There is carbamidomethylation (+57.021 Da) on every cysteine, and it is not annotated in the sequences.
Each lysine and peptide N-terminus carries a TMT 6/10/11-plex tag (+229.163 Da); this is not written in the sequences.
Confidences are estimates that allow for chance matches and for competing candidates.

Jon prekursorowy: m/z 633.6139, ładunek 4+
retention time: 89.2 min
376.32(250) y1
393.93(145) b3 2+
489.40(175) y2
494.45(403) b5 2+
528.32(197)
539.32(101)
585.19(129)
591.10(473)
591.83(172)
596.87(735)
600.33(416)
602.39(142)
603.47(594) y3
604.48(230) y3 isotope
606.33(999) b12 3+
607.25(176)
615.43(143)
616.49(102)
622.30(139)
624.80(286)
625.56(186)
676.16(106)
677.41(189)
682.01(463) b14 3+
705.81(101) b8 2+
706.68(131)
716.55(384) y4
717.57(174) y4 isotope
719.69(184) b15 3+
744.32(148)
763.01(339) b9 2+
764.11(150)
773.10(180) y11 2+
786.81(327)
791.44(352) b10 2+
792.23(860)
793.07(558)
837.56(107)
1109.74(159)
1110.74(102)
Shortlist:
#1 KAQSNPYYNGPHLNLK: 0.99
Modifications: only the fixed ones; Formula: C107[13C]12H186N27[15N]3O30; Calculated monoisotopic mass: 2530.4265 Da; Mass error: +0.0 ppm; Share of listed intensity explained: 44%; Cleavages seen: 9 of 15; Protein: LIM domain only protein 7 (LMO7, Q8WWI1); Residues: 179-194; Observed mass: 2530.426 Da; Stretches of unproven order: K1-Q3, S4-N5, P6-Y8, P11-H12

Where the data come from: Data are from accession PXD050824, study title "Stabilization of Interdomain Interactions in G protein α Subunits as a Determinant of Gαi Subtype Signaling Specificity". The sample was prepared from Homo sapiens. The protease used was trypsin. Acquired on Orbitrap Fusion with CID. Fragment m/z values are accurate only to about 0.5.